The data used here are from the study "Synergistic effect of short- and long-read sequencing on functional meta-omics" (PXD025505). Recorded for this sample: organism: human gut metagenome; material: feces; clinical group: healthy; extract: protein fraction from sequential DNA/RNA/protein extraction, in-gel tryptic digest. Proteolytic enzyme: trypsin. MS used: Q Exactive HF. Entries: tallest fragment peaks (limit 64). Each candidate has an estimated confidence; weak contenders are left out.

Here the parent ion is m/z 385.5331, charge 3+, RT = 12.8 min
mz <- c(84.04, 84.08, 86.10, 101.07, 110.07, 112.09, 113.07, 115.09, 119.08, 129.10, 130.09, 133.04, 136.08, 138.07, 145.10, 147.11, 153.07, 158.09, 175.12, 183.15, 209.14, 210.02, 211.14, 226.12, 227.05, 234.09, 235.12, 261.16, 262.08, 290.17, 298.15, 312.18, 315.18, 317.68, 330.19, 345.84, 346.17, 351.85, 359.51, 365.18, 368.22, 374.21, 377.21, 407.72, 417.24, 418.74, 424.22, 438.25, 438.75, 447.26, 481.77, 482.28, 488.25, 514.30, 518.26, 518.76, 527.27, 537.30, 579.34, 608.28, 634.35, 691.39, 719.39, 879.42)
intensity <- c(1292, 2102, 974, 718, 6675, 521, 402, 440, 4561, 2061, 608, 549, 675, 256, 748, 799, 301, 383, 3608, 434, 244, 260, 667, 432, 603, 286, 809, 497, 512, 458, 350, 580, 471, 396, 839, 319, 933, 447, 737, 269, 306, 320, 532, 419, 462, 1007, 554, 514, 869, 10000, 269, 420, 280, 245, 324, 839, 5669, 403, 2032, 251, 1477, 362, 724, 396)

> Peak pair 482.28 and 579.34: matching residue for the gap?
The gap amounts to 97.06; the matching residue is proline (P) at residue mass 97.05.

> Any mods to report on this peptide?
Yep: carbamidomethylation on C2.

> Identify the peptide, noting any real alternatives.
1. TC[+57.0215]GTRPGLHR (0.99)

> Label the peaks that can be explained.
86.10 Imm-L/I; 110.07 Imm-H; 112.09 Imm-R-NH3; 133.04 Imm-C(cam); 158.09 y1-NH3; 175.12 y1; 234.09 a2; 262.08 b2; 290.17 y5²⁺; 312.18 y2; 315.18 int(GTR); 351.85 y9³⁺; 368.22 y6²⁺; 418.74 y7²⁺; 438.25 y8-H2O²⁺; 438.75 y8-NH3²⁺; 447.26 y8²⁺; 482.28 y4; 518.26 y9-H2O²⁺; 518.76 y9-NH3²⁺; 527.27 y9²⁺; 579.34 y5